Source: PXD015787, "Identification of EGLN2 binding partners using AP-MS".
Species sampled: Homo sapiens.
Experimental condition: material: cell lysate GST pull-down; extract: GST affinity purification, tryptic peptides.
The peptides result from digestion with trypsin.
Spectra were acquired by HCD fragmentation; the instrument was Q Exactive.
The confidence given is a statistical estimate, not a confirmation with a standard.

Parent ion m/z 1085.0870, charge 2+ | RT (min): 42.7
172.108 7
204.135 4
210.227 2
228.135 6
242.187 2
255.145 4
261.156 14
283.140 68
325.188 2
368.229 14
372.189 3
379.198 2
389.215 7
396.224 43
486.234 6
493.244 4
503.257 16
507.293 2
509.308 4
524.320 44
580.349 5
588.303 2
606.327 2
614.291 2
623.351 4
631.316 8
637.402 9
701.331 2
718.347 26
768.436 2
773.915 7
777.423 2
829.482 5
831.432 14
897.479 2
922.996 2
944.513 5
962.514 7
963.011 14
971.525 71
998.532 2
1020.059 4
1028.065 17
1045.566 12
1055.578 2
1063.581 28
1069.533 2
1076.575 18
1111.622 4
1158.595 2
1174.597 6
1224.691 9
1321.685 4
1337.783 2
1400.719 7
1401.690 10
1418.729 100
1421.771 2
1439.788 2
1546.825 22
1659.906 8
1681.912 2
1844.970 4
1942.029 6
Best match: [+43.0058]-ALPGQLKPFETLLSQNQGGK, 90%
Modifications: carbamylation on the N-terminus
Formula: C96H157N27O30
Precursor mass error: +0.2 ppm
Matched intensity: 82%
Backbone bonds with an ion: 17 of 19
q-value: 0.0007
From protein: Glutathione S-transferase P (GSTP1, P09211)
Organism: Homo sapiens
Residues whose order the peaks leave open: G4-Q5, G19-K20
Fragment matches: y2 = 204.135, b2 = 228.135, int(LK) = 242.187, y3 = 261.156, int(PGQ) = 283.140, b3 = 325.188, y4-17 = 372.189, y4 = 389.215, int(LPGQ) = 396.224, y5-17 = 486.234, b5-17 = 493.244, y5 = 503.257, int(PGQLK) = 524.320, int(PFETL) = 588.303, b6-17 = 606.327, y6-17 = 614.291, b6 = 623.351, y6 = 631.316, y7 = 718.347, y14(2+) = 773.915, y8 = 831.432, y17(2+) = 922.996, y9 = 944.513, y18-18(2+) = 962.514, y18-17(2+) = 963.011, y18(2+) = 971.525, y19(2+) = 1028.065, y10 = 1045.566, prec-17(2+) = 1076.575, y11 = 1174.597, y12 = 1321.685, y13-18 = 1400.719, y13-17 = 1401.690, y13 = 1418.729, y14 = 1546.825, y15 = 1659.906, y18 = 1942.029